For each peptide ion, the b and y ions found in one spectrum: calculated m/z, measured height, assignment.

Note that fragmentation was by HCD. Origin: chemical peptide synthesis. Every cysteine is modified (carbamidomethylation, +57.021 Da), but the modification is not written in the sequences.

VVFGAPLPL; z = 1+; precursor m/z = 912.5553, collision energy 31
199.144	4	b2
229.155	100	y2
342.239	5	y3
346.213	1	b3
403.234	5	b4
439.292	16	y4
474.271	12	b5
510.329	2	y5
571.324	7	b6
684.408	6	b7

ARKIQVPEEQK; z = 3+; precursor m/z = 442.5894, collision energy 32
147.113	12	y1
228.146	9	b2
235.166	3	b4^2+
275.171	15	y2
299.195	6	b5^2+
315.658	41	y5^2+
348.729	15	b6^2+
356.240	9	b3
397.256	4	b7^2+
404.214	11	y3
461.777	10	b8^2+
469.325	6	b4
526.298	9	b9^2+
533.257	15	y4
590.328	2	b10^2+
597.383	34	b5
630.309	100	y5
696.452	21	b6
729.378	6	y6
922.547	2	b8
1051.589	2	b9

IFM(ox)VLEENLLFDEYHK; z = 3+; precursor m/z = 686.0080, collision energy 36
147.113	11	y1
261.160	28	b2
284.172	66	y2
408.195	47	b3
447.235	28	y3
507.264	27	b4
576.278	31	y4
620.348	13	b5
691.305	44	y5
749.390	9	b6
838.373	100	y6
878.433	8	b7
951.457	64	y7
992.476	9	b8
1064.541	14	y8
1105.560	3	b9
1178.584	10	y9
1307.627	9	y10
1436.669	7	y11
1549.753	7	y12

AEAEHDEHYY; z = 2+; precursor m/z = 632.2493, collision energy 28
182.081	6	y1
201.087	44	b2
272.124	18	b3
345.145	51	y2
401.167	5	b4
432.170	15	y6^2+
460.181	100	b8^2+
482.203	9	y3
496.691	8	y7^2+
532.209	58	y8^2+
538.226	9	b5
541.712	67	b9^2+
596.731	17	y9^2+
611.246	9	y4
653.253	16	b6
726.273	12	y5
782.295	16	b7
863.332	22	y6
919.354	50	b8
992.374	8	y7
1063.412	18	y8
1082.417	2	b9

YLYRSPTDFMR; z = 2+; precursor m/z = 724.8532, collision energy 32
175.119	56	y1
277.155	25	b2
306.159	5	y2
440.218	2	b3
453.228	100	y3
498.743	5	b8^2+
505.248	3	y8^2+
568.255	3	y4
586.779	4	y9^2+
596.319	14	b4
637.797	2	b10^2+
643.322	1	y10^2+
669.302	2	y5
683.351	6	b5
766.355	21	y6
853.387	33	y7
881.452	2	b7
996.479	88	b8
1143.547	15	b9
1274.587	9	b10

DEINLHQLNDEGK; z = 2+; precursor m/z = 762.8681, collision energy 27
147.113	13	y1
204.134	59	y2
245.077	59	b2
333.177	36	y3
358.161	28	b3
448.204	17	y4
470.728	16	y8^2+
472.204	46	b4
527.270	9	y9^2+
562.247	27	y5
584.291	47	y10^2+
585.288	30	b5
640.833	66	y11^2+
675.331	37	y6
705.355	33	y12^2+
722.347	38	b6
803.389	46	y7
850.405	29	b7
940.448	100	y8
963.489	19	b8
1053.532	30	y9
1077.532	10	b9
1167.575	35	y10
1192.559	33	b10
1280.659	6	y11
1321.602	30	b11
1378.623	9	b12

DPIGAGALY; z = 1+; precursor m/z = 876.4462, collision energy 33
182.081	5	y1
213.087	26	b2
295.165	25	y2
326.171	25	b3
383.193	61	b4
423.224	1	y4
454.230	47	b5
511.251	52	b6
551.282	5	y6
582.288	100	b7
695.372	17	b8
761.419	2	y8

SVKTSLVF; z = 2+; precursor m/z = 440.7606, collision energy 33
166.086	100	y1
187.108	4	b2
265.155	7	y2
315.203	2	b3
416.250	6	b4
503.282	8	b5
616.366	27	b6
694.413	5	y6
715.435	6	b7

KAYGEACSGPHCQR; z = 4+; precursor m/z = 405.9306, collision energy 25
175.119	4	y1
200.139	4	b2
275.137	2	b5^2+
300.637	11	y4^2+
303.178	2	y2
310.656	2	b6^2+
334.473	11	y8^3+
349.164	25	y5^2+
358.152	6	y9^3+
363.203	7	b3
377.674	26	y6^2+
420.224	20	b4
421.190	100	y7^2+
463.208	13	y3
501.206	79	y8^2+
536.724	27	y9^2+
549.267	33	b5
600.267	8	y4
620.304	11	b6
629.756	3	y11^2+
697.320	9	y5
754.341	9	y6
841.373	5	y7

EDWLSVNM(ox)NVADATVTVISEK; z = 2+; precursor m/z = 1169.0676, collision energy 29
147.113	14	y1
276.155	9	y2
363.187	57	y3
431.156	79	b3
476.271	52	y4
544.240	8	b4
575.340	14	y5
676.388	42	y6
775.456	28	y7
876.504	29	y8
947.541	26	y9
1062.568	51	y10
1133.605	100	y11
1232.673	31	y12
1346.716	33	y13
1493.752	27	y14
1607.795	57	y15
1793.895	34	y17

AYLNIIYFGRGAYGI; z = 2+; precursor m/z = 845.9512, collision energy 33
132.102	1	y1
189.123	4	y2
235.108	48	b2
348.192	22	b3
352.187	5	y3
462.235	26	b4
575.319	19	b5
636.346	3	y6
688.403	2	b6
693.368	26	y7
840.436	34	y8
1003.500	98	y9
1116.584	100	y10
1211.657	3	b10
1229.668	20	y11
1268.679	2	b11
1339.716	6	b12
1343.711	24	y12
1456.795	7	y13